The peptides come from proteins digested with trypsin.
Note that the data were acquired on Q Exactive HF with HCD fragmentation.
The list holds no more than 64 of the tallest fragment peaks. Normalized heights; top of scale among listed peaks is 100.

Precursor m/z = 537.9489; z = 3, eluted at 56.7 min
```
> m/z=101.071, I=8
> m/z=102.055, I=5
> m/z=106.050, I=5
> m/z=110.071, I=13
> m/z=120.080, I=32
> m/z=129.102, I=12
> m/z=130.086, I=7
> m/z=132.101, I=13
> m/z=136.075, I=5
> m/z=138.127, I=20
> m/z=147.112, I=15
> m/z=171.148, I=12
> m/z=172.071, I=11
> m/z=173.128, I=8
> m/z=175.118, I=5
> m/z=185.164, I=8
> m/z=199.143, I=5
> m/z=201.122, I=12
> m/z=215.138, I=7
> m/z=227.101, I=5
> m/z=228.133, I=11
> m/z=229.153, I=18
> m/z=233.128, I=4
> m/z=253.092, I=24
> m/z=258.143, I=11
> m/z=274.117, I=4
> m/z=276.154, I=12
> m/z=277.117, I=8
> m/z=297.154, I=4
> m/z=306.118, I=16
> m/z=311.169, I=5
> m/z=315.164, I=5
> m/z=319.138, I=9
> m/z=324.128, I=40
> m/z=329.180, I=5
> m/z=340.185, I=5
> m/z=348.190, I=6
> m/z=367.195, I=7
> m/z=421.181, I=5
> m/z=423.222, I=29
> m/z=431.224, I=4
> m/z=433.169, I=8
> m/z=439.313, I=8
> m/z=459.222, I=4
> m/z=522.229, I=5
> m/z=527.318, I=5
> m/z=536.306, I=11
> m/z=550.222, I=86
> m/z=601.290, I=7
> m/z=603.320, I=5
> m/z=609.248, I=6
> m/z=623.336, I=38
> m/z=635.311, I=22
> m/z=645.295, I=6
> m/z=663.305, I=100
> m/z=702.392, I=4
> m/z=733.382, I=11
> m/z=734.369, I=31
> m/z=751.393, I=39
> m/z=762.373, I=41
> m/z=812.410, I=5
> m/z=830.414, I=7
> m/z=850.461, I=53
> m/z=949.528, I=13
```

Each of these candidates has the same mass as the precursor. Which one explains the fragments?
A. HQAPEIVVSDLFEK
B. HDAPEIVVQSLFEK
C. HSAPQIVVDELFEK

Answer B: HDAPEIVVQSLFEK.

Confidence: 99%
Annotated peaks: immonium Q at 101.071; immonium E at 102.055; immonium H at 110.071; immonium F at 120.080; y1-H2O at 129.102; y1-NH3 at 130.086; y1 at 147.112; internal VV-CO at 171.148; internal SL-CO at 173.128; internal VV at 199.143; internal SL at 201.122; internal PE at 227.101; internal VQ at 228.133; b2 at 253.092; y2-H2O at 258.143; y2 at 276.154; internal FE at 277.117; internal VQS-H2O at 297.154; b3-H2O at 306.118; internal QSL-H2O at 311.169; internal VQS at 315.164; b3 at 324.128; internal QSL at 329.180; internal PEI at 340.185; internal SLF at 348.190; y6-H2O++ at 367.195; b4 at 421.181; y3 at 423.222; b8++ at 431.224; a5 at 522.229; y4 at 536.306; b5 at 550.222; y5 at 623.336; a6 at 635.311; b6-H2O at 645.295; b6 at 663.305; y6-H2O at 733.382; y6-NH3 at 734.369; y6 at 751.393; b7 at 762.373; y7 at 850.461; y8 at 949.528